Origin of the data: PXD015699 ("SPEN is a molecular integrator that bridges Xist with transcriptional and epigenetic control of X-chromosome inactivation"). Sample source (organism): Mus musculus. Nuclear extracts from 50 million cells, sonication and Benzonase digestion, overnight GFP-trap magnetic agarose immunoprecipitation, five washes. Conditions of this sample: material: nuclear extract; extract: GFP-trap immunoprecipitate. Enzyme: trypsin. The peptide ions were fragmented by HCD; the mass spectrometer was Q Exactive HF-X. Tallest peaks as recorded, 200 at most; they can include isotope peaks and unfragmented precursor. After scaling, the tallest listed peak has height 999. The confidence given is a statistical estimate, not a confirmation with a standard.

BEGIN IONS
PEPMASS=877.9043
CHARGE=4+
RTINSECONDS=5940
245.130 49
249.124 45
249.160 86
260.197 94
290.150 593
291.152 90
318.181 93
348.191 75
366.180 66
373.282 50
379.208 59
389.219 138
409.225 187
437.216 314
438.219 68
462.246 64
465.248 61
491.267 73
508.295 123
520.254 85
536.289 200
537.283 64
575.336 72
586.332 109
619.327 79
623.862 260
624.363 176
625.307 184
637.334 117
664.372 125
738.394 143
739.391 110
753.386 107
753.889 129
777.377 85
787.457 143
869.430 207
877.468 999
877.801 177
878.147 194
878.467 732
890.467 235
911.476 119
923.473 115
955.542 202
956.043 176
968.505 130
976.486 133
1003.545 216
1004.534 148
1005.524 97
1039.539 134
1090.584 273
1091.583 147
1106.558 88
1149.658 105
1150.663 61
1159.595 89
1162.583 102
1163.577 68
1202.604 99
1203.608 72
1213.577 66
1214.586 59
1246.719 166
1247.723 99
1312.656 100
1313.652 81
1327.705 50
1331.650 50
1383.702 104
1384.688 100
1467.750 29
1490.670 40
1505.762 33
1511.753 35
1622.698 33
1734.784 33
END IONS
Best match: YIEQATVHSSMNEMLEEGQEYAVMLYTWR
Estimated confidence: high
Modified residues: none
Molecular formula: C154H230N38O50S3
Calculated monoisotopic mass: 3507.5785 Da
Precursor error: +2.7 ppm
Protein match: Cytoplasmic FMR1-interacting protein 1 (Cyfip1, Q7TMB8)
Position in protein: 59-87
Order taken from the database: Y1-E13, M14-L15, E16-Q19, T27-R29
Peak labels: 462.246 y3 +TWR, 625.307 y4 +Y, 738.394 y5 +L, 869.430 y6 +M, 968.505 y7 +V, 1039.539 y8 +A, 1202.604 y9 +Y, 1331.650 y10 +E, 1490.670 b13, 1734.784 b15 +ML, 249.160 a2, 739.391 y5 M+1, 1203.608 y9 M+1